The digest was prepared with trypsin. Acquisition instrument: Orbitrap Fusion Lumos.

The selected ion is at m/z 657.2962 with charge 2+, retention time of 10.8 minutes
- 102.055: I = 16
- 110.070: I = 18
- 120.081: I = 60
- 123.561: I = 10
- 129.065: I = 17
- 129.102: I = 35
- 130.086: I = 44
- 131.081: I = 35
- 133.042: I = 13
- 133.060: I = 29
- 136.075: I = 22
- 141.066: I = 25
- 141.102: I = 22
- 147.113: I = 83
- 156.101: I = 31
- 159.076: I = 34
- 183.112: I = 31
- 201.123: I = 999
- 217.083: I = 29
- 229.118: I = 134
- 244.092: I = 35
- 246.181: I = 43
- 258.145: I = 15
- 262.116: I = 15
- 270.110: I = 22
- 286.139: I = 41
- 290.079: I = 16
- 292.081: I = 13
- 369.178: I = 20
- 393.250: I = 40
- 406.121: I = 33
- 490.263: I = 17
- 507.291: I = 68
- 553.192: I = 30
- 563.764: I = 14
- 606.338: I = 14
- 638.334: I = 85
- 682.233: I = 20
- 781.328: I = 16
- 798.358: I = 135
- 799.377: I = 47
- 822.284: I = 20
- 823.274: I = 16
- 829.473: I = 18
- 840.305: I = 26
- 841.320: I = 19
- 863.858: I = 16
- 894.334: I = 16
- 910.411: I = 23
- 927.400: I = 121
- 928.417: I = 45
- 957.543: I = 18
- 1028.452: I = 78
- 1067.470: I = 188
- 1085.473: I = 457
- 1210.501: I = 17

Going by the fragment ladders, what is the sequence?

The precursor has m/z 657.2962 and charge 2+, which gives a neutral mass of 1312.578 Da.

The y series goes from the C-terminus, and its starting value is water plus a proton (19.018):
y1 147.113: +128.095 = K
y2 246.181: +99.068 = V
y3 393.250: +147.069 = F
y4 507.291: +114.041 = N
y5 638.334: +131.043 = M
y6 798.358: +160.024 = C(+57.02)
y7 927.400: +129.042 = E
y8 1028.452: +101.052 = T
y9 1085.473: +57.021 = G
Remainder from the last y ion to MH+: 228.11 = maybe D + L/I, or E + V, or M + P; order not shown

The b ladder begins at 1.007 (a proton) and is read from the N-terminus:
b2 229.118: +228.111 = maybe D + L/I, or E + V, or M + P; order not shown
b3 286.139: +57.021 = G

These singly charged ions give only part of the sequence: (228.111 Da)GTEC[Carbamidomethyl]MNFVK.

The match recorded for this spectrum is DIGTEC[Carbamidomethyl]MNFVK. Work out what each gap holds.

DI weighs 228.111, for the gap of 228.111.
The whole peptide comes to 1312.579 Da, against 1312.578 measured.

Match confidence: 99%
Fragment ions: 102.055 -> imm E, 120.081 -> imm F, 129.102 -> y1-18, 130.086 -> y1-17, 131.081 -> int. GT-28, 133.042 -> imm C(cam), 141.066 -> int. GT-18, 147.113 -> y1, 159.076 -> int. GT, 201.123 -> a2, 229.118 -> b2, 246.181 -> y2, 258.145 -> a3, 262.116 -> int. NF, 286.139 -> b3, 290.079 -> int. EC[Carbamidomethyl], 369.178 -> b4-18, 393.250 -> y3, 406.121 -> int. C[Carbamidomethyl]MN, 490.263 -> y4-17, 507.291 -> y4, 553.192 -> int. C[Carbamidomethyl]MNF, 638.334 -> y5, 781.328 -> y6-17, 798.358 -> y6, 927.400 -> y7, 1028.452 -> y8, 1067.470 -> y9-18, 1085.473 -> y9